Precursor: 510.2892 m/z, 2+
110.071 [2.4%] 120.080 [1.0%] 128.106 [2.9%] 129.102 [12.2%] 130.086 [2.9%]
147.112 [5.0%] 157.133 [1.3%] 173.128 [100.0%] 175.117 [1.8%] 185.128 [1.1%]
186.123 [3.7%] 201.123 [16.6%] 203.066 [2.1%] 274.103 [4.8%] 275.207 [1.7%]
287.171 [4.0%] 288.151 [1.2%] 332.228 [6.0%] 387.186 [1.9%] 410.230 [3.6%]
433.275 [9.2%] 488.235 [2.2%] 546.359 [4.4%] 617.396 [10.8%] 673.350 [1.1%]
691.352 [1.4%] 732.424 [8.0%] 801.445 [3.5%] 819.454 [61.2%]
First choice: SISDALTGKK (secure)
Error: -2.0 ppm | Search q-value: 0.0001 | Observed mass: 1018.564 Da | Order not fixed by the main ion series: S1-I2
Fragment assignments:
* 147.11 = y1
* 275.21 = y2
* 332.23 = y3
* 433.28 = y4
* 546.36 = y5
* 617.40 = y6
* 732.42 = y7
* 819.45 = y8
* 410.23 = y8++
* 201.12 = b2
* 288.15 = b3
* 129.10 = y1-H2O
* 130.09 = y1-NH3
* 801.45 = y8-H2O
* 173.13 = a2
* 157.13 = AL-CO internal
* 185.13 = AL internal
* 186.12 = GK internal
* 203.07 = SD internal
* 274.10 = SDA internal
* 287.17 = TGK internal
* 387.19 = ISDA internal

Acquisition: Proteins were cut into peptides with trypsin. Acquisition: HCD on Orbitrap Exploris 480.